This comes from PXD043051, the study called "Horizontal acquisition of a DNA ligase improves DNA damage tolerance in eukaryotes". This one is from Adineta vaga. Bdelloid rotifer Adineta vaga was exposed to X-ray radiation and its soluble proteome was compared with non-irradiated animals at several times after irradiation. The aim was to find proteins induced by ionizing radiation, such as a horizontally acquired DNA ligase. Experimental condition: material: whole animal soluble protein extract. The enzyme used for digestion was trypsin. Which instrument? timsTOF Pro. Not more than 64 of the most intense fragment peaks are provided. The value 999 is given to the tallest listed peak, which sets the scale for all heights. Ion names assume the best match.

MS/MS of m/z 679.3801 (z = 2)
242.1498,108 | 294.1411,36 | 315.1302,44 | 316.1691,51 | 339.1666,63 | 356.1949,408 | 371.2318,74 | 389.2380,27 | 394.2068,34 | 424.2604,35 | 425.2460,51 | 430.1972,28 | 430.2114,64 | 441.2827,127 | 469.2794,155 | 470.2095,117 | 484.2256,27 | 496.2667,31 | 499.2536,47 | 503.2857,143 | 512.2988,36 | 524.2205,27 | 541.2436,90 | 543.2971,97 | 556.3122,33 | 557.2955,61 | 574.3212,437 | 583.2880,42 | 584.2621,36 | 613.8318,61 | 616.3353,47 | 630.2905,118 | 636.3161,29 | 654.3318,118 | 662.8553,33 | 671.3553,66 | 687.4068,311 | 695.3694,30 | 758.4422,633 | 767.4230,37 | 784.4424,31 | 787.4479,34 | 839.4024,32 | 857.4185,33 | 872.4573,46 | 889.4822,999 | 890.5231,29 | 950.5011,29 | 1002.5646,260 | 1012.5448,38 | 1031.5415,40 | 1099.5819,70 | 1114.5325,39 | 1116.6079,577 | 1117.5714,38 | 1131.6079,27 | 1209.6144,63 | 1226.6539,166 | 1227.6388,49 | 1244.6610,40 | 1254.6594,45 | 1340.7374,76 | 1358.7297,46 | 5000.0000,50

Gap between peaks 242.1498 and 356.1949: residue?
The peaks are 114.0451 apart, matching asparagine (N) with residue mass 114.0429.

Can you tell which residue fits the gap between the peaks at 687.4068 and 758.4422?
It works out to 71.0354, which fits alanine (A) (residue mass 71.0371).

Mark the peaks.
389.2380: y3
503.2857: y4
574.3212: y5
687.4068: y6
758.4422: y7
889.4822: y8
1002.5646: y9
1116.6079: y10
1244.6610: y11
242.1498: b2
356.1949: b3
469.2794: b4
671.3553: b6
784.4424: b7
371.2318: y3-H2O
556.3122: y5-H2O
557.2955: y5-NH3
872.4573: y8-NH3
1099.5819: y10-NH3
1226.6539: y11-H2O
1227.6388: y11-NH3
613.8318: y11-H2O²⁺
339.1666: b3-NH3
583.2880: b5-NH3
654.3318: b6-NH3
767.4230: b7-NH3
441.2827: a4
315.1302: ANE internal
316.1691: IMA internal
430.2114: NIMA internal

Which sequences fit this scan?
LQNIMAIANELK (0.99)

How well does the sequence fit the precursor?
The calculated m/z equals 679.3790; accordingly, the error equals +1.6 ppm.

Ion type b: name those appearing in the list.
b2, b3, b4, b6 and b7.